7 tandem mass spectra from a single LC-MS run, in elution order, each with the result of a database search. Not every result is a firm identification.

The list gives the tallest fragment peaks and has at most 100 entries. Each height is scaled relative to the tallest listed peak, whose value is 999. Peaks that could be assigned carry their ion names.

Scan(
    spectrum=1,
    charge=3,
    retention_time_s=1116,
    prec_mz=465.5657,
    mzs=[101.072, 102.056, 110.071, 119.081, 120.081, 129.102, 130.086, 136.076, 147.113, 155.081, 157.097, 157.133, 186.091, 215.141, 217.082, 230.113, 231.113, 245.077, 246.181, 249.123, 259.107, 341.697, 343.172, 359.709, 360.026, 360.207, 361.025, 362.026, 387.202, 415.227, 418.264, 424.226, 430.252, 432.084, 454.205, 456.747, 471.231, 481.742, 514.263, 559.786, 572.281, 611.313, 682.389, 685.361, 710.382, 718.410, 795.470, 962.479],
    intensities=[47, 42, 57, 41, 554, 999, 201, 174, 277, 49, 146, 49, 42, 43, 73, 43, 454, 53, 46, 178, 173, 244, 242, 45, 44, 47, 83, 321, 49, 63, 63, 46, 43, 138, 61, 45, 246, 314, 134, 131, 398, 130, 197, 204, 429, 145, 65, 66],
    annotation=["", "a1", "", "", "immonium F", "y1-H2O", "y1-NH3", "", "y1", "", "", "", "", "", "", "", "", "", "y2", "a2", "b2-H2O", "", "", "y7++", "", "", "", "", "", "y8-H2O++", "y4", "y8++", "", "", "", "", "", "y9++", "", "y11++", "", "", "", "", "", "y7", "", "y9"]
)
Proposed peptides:
- EFGVDEN[Deamidated]GKATVK	95%
Calculated monoisotopic mass: 1393.6725 Da
Observed mass: 1393.675 Da

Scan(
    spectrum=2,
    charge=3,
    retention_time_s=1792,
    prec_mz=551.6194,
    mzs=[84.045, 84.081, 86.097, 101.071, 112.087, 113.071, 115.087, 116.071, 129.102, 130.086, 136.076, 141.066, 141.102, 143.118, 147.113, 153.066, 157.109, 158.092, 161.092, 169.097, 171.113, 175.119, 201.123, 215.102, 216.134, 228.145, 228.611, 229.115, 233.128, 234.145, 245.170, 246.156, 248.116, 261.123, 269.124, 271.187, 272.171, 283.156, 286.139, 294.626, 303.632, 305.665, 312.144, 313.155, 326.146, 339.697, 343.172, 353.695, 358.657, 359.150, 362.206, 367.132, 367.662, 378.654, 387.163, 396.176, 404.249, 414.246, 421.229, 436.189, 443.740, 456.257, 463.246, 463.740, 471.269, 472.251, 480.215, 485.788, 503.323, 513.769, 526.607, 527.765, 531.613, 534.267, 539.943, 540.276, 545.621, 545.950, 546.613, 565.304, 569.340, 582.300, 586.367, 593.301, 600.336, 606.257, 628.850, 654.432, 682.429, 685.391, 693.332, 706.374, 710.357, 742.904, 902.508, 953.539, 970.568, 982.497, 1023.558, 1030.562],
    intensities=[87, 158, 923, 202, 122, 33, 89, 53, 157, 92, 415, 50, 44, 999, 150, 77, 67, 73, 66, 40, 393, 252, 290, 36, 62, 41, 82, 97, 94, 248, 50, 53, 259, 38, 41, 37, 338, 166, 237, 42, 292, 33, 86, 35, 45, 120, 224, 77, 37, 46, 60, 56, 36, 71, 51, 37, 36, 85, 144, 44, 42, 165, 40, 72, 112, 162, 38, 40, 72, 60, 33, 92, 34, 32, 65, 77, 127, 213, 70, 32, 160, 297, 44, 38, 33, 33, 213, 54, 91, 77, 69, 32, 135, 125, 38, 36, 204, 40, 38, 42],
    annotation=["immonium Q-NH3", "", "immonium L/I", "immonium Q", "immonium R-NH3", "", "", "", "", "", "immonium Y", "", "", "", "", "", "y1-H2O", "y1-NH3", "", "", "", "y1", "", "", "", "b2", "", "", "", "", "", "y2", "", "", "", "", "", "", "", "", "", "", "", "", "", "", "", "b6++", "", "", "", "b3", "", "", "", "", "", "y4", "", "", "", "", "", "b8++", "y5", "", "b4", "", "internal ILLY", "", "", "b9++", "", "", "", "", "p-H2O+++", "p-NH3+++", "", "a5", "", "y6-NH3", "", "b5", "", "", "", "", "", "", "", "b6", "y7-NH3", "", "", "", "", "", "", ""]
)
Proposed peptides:
- RADILLYGQQGPAAR with an aluminium ion in place of three protons (+23.958 Da) (unlocalised)	90%
Observed mass: 1651.836 Da

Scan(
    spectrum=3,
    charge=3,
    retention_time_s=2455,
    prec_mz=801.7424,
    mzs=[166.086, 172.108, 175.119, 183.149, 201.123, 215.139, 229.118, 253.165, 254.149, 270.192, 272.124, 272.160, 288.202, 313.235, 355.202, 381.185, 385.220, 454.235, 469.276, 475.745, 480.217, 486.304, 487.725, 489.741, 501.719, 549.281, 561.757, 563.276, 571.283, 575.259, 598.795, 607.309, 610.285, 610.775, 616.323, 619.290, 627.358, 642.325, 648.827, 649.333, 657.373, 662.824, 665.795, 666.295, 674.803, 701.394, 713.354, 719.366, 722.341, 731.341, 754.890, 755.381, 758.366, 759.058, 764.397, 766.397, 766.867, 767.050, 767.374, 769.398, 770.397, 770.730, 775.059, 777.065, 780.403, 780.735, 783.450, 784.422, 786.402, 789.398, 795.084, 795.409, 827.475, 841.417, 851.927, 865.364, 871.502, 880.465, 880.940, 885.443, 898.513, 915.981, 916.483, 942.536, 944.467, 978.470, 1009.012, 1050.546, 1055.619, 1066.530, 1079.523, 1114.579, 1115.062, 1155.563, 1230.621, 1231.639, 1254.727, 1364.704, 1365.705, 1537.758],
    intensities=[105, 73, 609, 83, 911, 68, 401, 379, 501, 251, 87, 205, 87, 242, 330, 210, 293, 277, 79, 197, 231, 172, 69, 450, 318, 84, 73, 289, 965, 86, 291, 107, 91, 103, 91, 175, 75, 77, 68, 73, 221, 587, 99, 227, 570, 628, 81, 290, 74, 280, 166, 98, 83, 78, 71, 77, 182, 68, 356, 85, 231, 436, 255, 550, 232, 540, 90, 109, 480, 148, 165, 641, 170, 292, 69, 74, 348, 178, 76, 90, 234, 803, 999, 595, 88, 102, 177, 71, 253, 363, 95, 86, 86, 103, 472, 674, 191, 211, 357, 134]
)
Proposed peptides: no confident match
Observed mass: 2402.205 Da

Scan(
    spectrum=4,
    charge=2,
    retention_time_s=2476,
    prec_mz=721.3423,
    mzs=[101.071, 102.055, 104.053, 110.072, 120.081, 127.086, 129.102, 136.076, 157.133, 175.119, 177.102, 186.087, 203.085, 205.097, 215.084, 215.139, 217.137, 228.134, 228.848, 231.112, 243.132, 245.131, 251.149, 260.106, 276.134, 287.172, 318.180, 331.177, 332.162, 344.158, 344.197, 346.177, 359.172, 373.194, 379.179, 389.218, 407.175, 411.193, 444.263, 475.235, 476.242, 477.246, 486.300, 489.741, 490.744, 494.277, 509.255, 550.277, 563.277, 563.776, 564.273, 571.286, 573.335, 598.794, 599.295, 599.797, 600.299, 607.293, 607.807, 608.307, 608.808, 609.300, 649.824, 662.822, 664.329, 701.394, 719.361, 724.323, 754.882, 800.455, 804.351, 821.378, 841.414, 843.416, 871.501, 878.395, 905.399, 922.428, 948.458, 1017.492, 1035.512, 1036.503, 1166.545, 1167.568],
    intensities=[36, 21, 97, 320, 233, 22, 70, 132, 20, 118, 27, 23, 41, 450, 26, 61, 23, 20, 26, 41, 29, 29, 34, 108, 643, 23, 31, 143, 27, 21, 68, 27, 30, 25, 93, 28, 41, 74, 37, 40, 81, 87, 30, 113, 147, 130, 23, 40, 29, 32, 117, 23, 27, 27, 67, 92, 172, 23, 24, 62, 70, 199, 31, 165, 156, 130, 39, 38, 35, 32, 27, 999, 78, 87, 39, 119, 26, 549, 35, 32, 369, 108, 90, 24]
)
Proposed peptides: not identified
Observed mass: 1440.670 Da

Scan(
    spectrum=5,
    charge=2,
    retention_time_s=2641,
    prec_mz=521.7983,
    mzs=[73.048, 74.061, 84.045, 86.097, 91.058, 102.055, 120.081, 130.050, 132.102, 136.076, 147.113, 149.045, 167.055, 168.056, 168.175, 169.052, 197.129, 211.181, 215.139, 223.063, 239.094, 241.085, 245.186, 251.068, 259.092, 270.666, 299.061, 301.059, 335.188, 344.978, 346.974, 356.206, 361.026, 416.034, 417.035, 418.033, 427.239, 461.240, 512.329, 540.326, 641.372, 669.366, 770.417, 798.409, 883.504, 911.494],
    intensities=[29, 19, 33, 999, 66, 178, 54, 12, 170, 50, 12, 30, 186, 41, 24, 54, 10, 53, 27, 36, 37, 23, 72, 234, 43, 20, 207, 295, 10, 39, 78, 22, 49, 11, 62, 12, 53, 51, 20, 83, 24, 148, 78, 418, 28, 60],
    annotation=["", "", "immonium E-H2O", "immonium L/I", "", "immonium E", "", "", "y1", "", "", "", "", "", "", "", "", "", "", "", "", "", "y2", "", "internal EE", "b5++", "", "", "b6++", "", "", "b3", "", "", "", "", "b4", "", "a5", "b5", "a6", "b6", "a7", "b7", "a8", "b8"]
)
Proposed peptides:
- RAQALEELL	99%
Calculated monoisotopic mass: 1041.5819 Da
Observed mass: 1041.582 Da
Termini: one end was not made by the enzyme

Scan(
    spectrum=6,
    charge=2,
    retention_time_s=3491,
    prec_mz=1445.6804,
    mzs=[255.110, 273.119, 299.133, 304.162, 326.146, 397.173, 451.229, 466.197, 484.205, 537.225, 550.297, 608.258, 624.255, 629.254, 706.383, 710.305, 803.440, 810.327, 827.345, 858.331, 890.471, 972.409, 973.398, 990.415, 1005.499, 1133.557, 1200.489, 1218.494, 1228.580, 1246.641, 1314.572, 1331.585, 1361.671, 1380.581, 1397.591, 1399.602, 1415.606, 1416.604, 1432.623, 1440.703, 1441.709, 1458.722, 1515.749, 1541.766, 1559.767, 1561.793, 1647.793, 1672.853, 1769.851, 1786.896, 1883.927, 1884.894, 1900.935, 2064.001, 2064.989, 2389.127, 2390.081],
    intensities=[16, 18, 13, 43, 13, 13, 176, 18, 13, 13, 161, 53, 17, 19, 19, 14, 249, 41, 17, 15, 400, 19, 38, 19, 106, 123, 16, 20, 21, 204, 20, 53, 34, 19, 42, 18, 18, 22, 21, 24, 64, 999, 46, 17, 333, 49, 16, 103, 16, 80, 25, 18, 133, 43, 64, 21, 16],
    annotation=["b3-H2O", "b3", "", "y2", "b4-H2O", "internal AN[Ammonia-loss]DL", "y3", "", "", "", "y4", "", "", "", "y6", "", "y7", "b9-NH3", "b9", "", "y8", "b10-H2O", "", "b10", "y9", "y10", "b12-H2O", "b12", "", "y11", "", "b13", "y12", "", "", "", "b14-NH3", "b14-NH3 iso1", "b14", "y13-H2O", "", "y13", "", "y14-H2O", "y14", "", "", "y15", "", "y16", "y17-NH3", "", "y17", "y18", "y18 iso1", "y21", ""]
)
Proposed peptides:
- ANSASAN[Ammonia-loss]DLYNNLTPDLQDSPGVVFER	70%
Observed mass: 2889.346 Da

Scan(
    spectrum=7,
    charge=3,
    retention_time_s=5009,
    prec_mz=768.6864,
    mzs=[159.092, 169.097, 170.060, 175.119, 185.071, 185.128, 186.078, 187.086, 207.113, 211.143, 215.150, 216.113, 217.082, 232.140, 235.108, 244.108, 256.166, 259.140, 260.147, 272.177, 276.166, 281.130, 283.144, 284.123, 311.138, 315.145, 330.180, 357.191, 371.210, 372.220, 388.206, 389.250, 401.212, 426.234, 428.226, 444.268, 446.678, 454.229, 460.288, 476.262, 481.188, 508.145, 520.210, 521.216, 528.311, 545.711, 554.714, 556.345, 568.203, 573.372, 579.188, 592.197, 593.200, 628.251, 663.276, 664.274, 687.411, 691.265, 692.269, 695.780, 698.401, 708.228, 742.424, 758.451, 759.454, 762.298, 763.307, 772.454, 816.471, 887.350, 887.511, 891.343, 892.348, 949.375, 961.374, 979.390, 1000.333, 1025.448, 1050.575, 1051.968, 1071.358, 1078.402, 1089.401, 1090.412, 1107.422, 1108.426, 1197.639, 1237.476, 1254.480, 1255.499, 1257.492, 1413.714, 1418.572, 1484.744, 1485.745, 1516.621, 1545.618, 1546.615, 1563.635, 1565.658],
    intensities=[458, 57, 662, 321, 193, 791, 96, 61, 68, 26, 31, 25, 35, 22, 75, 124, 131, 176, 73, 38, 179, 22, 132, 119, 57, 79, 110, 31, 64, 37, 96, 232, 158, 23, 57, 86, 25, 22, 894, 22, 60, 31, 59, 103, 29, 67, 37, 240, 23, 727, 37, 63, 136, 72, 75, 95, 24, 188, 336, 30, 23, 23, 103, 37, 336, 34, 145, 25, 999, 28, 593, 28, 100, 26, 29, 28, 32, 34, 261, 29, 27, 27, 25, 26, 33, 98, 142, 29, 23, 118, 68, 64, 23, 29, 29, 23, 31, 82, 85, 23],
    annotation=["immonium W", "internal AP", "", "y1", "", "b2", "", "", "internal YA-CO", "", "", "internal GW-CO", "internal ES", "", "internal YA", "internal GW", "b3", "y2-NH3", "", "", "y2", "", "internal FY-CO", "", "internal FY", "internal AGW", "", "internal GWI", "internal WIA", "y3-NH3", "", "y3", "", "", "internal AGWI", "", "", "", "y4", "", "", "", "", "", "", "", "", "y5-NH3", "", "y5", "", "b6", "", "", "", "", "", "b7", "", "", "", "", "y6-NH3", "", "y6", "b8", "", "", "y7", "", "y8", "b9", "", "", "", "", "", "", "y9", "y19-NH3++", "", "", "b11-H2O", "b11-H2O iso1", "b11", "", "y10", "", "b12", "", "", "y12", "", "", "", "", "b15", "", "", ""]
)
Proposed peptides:
- ALAPADVAESEFYAGWIALTR, carrying an iron(III) ion in place of three protons (+52.911 Da) at an undetermined site	90%
Observed mass: 2303.037 Da

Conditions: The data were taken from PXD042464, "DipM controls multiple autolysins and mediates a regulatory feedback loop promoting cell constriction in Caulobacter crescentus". Derived from Caulobacter vibrioides. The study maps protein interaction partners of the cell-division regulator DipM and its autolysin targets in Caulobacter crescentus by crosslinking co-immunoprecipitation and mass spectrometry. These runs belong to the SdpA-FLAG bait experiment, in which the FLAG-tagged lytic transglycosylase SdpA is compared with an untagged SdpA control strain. Sample conditions: strain: NA1000 derivative; material: cells; extract: anti-FLAG co-immunoprecipitation after formaldehyde crosslinking. Proteins were proteolysed with trypsin. For these measurements the instrument was Q Exactive Plus and fragmentation was done by HCD.